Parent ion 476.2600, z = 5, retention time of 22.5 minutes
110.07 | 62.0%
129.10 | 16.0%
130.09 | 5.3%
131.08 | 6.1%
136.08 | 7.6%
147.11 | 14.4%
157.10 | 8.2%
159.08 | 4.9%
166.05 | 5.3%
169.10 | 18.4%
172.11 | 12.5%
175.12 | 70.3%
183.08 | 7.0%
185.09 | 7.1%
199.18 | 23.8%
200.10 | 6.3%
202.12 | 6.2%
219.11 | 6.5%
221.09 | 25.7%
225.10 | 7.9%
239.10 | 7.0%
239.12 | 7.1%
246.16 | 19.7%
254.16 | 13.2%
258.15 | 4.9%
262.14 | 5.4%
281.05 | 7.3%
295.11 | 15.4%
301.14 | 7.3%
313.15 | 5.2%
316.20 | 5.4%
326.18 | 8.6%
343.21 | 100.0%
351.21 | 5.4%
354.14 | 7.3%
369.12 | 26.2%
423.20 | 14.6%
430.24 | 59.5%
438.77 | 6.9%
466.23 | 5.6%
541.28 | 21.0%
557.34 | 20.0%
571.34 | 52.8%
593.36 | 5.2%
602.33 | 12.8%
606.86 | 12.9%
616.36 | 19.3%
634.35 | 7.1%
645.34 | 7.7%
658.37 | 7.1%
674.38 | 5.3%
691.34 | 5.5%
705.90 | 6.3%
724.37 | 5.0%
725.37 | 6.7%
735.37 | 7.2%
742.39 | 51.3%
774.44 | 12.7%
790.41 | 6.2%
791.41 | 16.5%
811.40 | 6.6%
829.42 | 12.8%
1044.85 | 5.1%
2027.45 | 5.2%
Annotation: 175.12 [y1 +R] | 246.16 [y2 +A] | 343.21 [y3 +P] | 172.11 [y3(2+)] | 430.24 [y4 +S] | 645.34 [y6 +SQ] | 742.39 [y7 +P] | 829.42 [y8 +S] | 200.10 [b2 +AQ] | 438.77 [b8(2+)] | 571.34 [b11(2+) +PPA] | 606.86 [b12(2+) +A] | 705.90 [b14(2+) +PT] | 774.44 [b15(2+) +H] | 326.18 [y3-NH3] | 541.28 [y5-NH3] | 724.37 [y7-H2O] | 725.37 [y7-NH3] | 811.40 [y8-H2O] | 790.41 [y16-H2O(2+)] | 183.08 [b2-NH3] | 239.12 [b3-H2O] | 157.10 [internal-SP-CO] | 169.10 [internal-PA] | 185.09 [internal-SP] | 225.10 [internal-HS] | 254.16 [internal-RP] | 313.15 [internal-PSQ] | 351.21 [internal-PRP] | 423.20 [internal-PTHS] | 616.36 [internal-PRPPPA] | 110.07 [immonium H]
Sequence: AQGIRPRPPPAAPTHSPSQSPAR with an M+1 precursor
Certainty: 0.90
Modifications: none
Elemental formula: C102H166N36O30
Calculated monoisotopic mass: 2375.2571 Da
Intensity explained: 68%
From protein: Copine-5 (CPNE5, Q9HCH3)
Neutral mass: 2376.264 Da (M+1 peak)

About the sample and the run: The biological material was derived from Homo sapiens. The proteins had been digested by trypsin. For these spectra the fragmentation method was HCD.